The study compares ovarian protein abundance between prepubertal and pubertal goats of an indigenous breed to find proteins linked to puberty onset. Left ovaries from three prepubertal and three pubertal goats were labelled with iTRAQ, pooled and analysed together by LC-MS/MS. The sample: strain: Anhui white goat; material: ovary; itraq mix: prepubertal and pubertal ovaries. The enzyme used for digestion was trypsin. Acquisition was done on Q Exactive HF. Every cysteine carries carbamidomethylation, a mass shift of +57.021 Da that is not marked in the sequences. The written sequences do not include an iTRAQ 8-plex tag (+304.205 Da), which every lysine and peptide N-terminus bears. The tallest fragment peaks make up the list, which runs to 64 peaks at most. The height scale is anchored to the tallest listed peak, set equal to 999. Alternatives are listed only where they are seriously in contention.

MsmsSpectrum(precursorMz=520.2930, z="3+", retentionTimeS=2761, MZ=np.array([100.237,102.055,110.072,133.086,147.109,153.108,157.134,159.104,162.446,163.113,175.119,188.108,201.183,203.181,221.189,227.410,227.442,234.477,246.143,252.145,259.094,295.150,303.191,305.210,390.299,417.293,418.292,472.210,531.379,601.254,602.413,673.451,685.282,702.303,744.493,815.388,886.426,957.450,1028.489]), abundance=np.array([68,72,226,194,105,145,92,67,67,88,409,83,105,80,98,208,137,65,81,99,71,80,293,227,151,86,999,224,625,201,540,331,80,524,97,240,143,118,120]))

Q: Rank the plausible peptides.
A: ILAAALTECHR (99%)

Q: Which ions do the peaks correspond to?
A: immonium E at 102.055 | immonium H at 110.072 | y1 at 175.119 | y2-NH3 at 295.150 | a1 at 390.299 | b1 at 418.292 | y3 at 472.210 | b2 at 531.379 | y4 at 601.254 | b3 at 602.413 | b4 at 673.451 | y5-NH3 at 685.282 | y5 at 702.303 | b5 at 744.493 | y6 at 815.388 | y7 at 886.426 | y8 at 957.450 | y9 at 1028.489

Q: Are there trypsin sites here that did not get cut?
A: No site was missed.

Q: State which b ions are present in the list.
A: b1, b2, b3, b4 and b5.